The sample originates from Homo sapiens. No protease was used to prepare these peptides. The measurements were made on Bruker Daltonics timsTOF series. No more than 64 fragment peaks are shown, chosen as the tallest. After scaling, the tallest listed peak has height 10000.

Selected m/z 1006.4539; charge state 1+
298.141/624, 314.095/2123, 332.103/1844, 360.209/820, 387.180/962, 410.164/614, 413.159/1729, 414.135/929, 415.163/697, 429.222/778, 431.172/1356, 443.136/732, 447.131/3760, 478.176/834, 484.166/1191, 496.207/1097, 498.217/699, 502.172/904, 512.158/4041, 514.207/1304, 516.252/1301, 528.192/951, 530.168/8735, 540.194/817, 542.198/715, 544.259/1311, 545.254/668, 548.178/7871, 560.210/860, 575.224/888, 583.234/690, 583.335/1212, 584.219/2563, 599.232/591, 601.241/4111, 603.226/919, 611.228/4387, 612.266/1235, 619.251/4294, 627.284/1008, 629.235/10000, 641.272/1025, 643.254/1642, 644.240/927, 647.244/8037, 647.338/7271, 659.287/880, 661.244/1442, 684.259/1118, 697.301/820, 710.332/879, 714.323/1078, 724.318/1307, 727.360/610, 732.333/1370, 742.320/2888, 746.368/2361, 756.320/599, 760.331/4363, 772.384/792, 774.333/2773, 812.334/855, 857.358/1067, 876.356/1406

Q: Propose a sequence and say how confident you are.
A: SEDDTVLDL
Conf.: 99%
Other candidates: none close

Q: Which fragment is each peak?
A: 332.103: b3 | 360.209: y3 | 431.172: int DDTV | 447.131: b4 | 530.168: b5-H2O | 548.178: b5 | 619.251: a6 | 629.235: b6-H2O | 647.244: b6 | 732.333: a7 | 742.320: b7-H2O | 760.331: b7

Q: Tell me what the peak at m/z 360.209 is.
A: The ion y3 accounts for m/z 360.209: the last 3 residues (LDL), charge 1+.

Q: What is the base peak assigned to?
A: The peak at m/z 629.235 is assigned to b6-H2O, which represents the first 6 residues (SEDDTV), charge 1+ after loss of water.

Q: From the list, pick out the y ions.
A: y3.